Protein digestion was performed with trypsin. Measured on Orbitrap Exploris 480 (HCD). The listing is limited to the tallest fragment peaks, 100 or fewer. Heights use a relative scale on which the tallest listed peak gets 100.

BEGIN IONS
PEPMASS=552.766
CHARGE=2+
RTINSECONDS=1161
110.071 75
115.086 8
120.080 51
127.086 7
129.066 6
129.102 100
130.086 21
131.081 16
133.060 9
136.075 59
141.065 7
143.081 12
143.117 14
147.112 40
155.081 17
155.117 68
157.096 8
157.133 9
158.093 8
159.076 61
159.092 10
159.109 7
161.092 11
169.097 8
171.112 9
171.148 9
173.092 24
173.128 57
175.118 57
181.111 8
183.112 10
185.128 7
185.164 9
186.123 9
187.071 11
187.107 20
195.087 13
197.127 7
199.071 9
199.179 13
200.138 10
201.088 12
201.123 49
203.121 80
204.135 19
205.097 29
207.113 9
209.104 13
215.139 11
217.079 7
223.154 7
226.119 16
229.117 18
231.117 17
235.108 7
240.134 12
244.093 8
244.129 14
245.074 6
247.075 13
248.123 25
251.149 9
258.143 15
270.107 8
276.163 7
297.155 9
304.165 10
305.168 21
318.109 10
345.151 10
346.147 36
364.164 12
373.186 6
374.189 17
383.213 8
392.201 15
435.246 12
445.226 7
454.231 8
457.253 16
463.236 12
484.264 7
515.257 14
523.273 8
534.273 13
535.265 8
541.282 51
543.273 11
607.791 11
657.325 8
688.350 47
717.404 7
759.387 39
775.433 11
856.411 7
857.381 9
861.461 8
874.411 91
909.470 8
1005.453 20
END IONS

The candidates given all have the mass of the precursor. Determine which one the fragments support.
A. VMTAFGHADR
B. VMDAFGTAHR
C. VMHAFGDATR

Candidate B, VMDAFGTAHR. Matched ions (b and y): 4 for A, 9 for B and 5 for C.

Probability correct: 0.99
Matched peaks: 110.071 H immonium; 120.080 F immonium; 158.093 y1-NH3; 175.118 y1; 203.121 a2; 231.117 b2; 318.109 int. MDA; 383.213 y3; 484.264 y4; 523.273 y5-H2O; 541.282 y5; 688.350 y6; 759.387 y7; 857.381 y8-NH3; 874.411 y8; 1005.453 y9